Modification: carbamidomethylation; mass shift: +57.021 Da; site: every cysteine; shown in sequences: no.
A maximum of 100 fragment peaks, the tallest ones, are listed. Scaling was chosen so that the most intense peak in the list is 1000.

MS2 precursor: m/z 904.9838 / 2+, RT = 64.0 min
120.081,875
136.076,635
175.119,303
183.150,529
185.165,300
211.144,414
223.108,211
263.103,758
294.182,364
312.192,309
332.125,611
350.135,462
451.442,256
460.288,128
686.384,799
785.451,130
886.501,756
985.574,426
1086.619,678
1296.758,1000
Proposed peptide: FDSYPITVTVPEVVSR
Reliability: near certain, 99%
Also possible: none close
Precursor mass error: +9.6 ppm; Cleavages seen: 10 of 15; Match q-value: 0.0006; Protein: Clusterin (CLU, Q29482); Position in protein: 410-425; Taxon: Equus caballus; Specificity: one end was not made by the enzyme
Matched peaks: y1 = 175.119, y4 = 460.288, y6 = 686.384, y7 = 785.451, y8 = 886.501, y9 = 985.574, y10 = 1086.619, y12 = 1296.758, b2 = 263.103, b3 = 350.135, b3-H2O = 332.125, int PI-CO = 183.150, int PI = 211.144, int PIT-H2O = 294.182, int PIT = 312.192, F immonium = 120.081, Y immonium = 136.076

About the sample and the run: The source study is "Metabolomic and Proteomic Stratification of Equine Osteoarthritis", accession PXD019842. The specimen is from Equus caballus. The proteins underwent trypsin digestion. Acquired on Q Exactive.